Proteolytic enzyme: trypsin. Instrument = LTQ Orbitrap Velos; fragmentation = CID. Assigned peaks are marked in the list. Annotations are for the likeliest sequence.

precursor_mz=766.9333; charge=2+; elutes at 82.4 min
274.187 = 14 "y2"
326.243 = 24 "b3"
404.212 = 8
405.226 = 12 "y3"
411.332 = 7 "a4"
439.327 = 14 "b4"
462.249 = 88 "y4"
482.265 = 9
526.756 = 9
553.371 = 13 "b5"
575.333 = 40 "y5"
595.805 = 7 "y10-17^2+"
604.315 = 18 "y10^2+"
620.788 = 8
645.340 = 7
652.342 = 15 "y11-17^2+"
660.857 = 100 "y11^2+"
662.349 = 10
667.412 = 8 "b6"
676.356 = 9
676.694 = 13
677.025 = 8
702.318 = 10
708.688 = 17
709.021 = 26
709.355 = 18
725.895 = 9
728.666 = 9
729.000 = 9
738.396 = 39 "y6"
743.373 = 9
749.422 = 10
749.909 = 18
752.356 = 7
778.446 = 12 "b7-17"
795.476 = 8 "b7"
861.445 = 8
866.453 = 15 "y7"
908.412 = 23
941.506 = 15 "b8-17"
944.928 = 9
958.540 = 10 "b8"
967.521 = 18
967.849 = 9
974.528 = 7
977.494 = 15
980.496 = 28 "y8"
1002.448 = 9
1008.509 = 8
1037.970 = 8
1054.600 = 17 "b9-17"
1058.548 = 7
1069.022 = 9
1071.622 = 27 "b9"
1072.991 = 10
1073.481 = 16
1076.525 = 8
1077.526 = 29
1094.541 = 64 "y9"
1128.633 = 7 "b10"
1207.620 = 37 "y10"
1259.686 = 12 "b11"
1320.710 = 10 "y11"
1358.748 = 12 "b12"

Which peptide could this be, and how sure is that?
IVILNNQYLGMVR (firm, 99%)

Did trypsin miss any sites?
No.

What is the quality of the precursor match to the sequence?
Taking 766.9345 as the calculated m/z, the error equals -1.6 ppm.

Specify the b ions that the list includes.
b3, b4, b5, b6, b7, b8, b9, b10, b11 and b12.

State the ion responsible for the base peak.
m/z 660.857 is identified as y11^2+, representing the last 11 residues (ILNNQYLGMVR), charge 2+.